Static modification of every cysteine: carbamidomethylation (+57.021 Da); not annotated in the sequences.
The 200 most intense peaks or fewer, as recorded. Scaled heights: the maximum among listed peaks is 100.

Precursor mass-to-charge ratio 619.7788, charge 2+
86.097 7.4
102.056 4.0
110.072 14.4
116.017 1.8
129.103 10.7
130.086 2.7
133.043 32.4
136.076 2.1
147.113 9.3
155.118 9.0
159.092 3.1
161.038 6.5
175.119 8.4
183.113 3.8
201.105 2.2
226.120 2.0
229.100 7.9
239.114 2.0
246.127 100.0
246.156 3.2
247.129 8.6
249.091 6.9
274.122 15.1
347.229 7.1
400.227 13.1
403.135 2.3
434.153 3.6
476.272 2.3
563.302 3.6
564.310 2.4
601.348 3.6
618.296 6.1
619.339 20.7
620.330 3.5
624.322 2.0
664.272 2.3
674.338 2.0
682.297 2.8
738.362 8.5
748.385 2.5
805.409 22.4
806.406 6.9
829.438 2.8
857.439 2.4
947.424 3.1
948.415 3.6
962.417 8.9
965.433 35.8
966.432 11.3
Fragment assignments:
y1	147.11
y3	347.23
y4	476.27
y5	563.30
y7	748.39
y8	805.41
y9	965.43
b2	274.12
b3	434.15
y1-18	129.10
y1-17	130.09
y6-17	674.34
y9-18	947.42
y9-17	948.42
a1	133.04
a2	246.13
imm. L/I	86.10
imm. E	102.06
a2 isotope	247.13
y5 isotope	564.31
y8 isotope	806.41
y9 isotope	966.43
Leading candidate: CLCGGQSETVK
Estimated probability: 0.99
Elemental formula: C48H83N15O19S2
Precursor mass error: -0.0 ppm
Explained intensity: 66%
Bond coverage: 7 of 10
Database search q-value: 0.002
Observed mass: 1237.543 Da
Termini: one end was not made by the enzyme

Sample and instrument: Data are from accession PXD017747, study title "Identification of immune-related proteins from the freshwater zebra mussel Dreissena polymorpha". The specimen is from Dreissena polymorpha. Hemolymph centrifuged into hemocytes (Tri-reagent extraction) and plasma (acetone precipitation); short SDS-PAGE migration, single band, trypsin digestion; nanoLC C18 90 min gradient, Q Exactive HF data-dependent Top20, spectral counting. Digestion was done with trypsin. Mass spectrometer: Q Exactive HF.